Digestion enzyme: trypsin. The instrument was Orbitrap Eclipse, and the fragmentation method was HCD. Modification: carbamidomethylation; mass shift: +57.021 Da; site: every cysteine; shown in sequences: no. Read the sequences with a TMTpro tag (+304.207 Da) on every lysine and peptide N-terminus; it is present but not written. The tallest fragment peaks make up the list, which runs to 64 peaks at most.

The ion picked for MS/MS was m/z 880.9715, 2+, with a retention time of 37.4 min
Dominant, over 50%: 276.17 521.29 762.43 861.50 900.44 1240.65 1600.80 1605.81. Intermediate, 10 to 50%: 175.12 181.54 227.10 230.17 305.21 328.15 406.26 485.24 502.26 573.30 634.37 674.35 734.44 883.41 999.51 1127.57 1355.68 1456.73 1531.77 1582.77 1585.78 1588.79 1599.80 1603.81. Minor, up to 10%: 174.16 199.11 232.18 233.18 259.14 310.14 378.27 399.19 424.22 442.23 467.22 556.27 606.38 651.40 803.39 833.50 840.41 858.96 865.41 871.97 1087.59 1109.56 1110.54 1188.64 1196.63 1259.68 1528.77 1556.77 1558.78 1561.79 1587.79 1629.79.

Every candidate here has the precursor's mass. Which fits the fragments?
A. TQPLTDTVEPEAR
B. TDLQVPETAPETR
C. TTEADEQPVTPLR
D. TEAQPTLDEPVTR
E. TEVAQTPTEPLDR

B, that is, TDLQVPETAPETR.

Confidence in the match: almost certain
Identified fragments: y(1) = 175.12 | internal PE-28 = 199.11 | internal PE = 227.10 | y(2)-17 = 259.14 | y(2) = 276.17 | cleaved tag = 305.21 | internal PET-18 = 310.14 | internal PET = 328.15 | a(1) = 378.27 | internal PETA = 399.19 | b(1) = 406.26 | y(4)-17 = 485.24 | y(4) = 502.26 | b(2) = 521.29 | y(5)-17 = 556.27 | y(5) = 573.30 | a(3) = 606.38 | b(3) = 634.37 | y(6) = 674.35 | a(4) = 734.44 | b(4) = 762.43 | y(7) = 803.39 | a(5) = 833.50 | b(5) = 861.50 | parent-18(2+) = 871.97 | y(8)-17 = 883.41 | y(8) = 900.44 | y(9) = 999.51 | b(7) = 1087.59 | y(10)-18 = 1109.56 | y(10)-17 = 1110.54 | y(10) = 1127.57 | b(8) = 1188.64 | y(11) = 1240.65 | b(9) = 1259.68 | y(12) = 1355.68